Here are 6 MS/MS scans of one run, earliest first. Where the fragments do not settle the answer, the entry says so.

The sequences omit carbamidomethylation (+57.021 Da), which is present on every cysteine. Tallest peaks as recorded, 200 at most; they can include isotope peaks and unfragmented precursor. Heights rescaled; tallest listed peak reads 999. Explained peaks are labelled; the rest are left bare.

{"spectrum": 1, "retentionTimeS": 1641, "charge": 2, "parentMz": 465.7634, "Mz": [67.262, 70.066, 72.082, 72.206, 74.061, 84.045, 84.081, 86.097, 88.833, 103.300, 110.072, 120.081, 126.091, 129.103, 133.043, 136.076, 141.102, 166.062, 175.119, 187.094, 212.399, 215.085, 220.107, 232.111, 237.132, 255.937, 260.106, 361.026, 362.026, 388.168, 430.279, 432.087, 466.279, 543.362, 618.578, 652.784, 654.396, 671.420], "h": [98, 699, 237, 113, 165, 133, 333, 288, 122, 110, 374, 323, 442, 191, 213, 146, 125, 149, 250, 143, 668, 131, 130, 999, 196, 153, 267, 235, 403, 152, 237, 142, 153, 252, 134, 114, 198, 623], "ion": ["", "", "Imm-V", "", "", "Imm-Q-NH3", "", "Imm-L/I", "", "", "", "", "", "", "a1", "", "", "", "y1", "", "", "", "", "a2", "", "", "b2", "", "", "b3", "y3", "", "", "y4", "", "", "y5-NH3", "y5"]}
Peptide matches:
* CVQIAK[Propionyl]R [probable]
Modifications: propionylation on K6
Theoretical neutral mass: 929.5117 Da
Error: +0.6 ppm
Intensity explained: 39%
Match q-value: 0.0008
Protein: 1-acyl-sn-glycerol-3-phosphate acyltransferase beta (Agpat2, Q8K3K7)

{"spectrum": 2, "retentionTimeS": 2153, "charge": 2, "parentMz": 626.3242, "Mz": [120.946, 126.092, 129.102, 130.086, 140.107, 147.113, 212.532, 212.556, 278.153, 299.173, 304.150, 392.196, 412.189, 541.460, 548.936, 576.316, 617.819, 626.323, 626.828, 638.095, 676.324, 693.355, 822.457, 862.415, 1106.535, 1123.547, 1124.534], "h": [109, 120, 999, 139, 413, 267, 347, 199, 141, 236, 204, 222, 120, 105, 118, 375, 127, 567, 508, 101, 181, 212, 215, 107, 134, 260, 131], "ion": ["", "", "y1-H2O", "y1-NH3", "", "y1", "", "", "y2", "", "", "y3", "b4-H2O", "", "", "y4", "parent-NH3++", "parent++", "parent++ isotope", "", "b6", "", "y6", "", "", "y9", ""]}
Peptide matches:
* KGEDFVK[Propionyl]NMK [probable]
Modifications: propionylation on K7
Theoretical neutral mass: 1250.6329 Da
Error: +0.7 ppm
Intensity explained: 62%
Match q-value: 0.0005
Protein: Malate dehydrogenase, mitochondrial (Mdh2, P08249)

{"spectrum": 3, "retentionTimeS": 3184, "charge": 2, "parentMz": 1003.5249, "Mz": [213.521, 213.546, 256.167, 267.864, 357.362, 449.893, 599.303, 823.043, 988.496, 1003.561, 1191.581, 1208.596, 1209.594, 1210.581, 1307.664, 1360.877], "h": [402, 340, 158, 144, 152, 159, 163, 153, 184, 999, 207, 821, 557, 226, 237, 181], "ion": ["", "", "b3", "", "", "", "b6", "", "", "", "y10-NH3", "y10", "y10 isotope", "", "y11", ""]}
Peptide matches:
* VGVVDEVVPEDQVHSK[Acetyl]AR as its M+1 isotope [possible]

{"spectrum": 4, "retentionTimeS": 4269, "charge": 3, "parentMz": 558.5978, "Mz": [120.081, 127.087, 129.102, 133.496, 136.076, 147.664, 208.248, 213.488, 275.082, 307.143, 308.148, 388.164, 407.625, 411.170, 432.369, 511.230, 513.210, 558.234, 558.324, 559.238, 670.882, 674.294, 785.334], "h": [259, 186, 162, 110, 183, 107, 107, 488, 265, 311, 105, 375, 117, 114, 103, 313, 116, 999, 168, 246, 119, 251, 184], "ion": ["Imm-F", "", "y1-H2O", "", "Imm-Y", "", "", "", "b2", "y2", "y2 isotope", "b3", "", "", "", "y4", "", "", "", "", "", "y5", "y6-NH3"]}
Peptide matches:
* CNLLAEK[Acetyl]QYGFCK as its M+1 isotope [likely]

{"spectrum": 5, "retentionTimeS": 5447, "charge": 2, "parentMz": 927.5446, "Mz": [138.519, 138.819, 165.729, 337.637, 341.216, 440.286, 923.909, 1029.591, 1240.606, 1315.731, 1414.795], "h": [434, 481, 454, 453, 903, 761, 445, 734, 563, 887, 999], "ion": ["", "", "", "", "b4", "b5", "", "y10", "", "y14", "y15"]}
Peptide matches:
* GLVAVVTGGASGLGLATAK[Propionyl]R [unlikely]

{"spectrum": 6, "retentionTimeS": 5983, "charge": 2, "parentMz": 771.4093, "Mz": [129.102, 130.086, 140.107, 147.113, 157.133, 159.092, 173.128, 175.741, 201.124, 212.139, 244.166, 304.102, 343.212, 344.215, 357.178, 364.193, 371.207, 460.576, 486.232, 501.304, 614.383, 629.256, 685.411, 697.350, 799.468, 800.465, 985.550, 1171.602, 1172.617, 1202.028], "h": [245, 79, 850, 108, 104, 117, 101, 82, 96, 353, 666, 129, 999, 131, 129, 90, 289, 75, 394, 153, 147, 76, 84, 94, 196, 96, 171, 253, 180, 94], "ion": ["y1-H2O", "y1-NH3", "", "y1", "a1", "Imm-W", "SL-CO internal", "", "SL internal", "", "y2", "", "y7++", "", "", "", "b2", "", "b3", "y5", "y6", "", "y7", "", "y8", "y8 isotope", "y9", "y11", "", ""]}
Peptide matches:
* K[Propionyl]WDAWNALGSLPK [probable]
Modifications: propionylation on K1
Theoretical neutral mass: 1540.8038 Da
Error: +0.2 ppm
Intensity explained: 65%
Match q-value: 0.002
Protein: Enoyl-CoA delta isomerase 2 (Eci2, Q9WUR2)
Specificity: one end was not made by the enzyme

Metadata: Sample species: Mus musculus. Experimental condition: strain: 3T3-L1; material: differentiating adipocyte cells; extract: acetyl-lysine peptide immunoaffinity enrichment. Proteins were cut into peptides with trypsin. Source instrument: Q Exactive HF.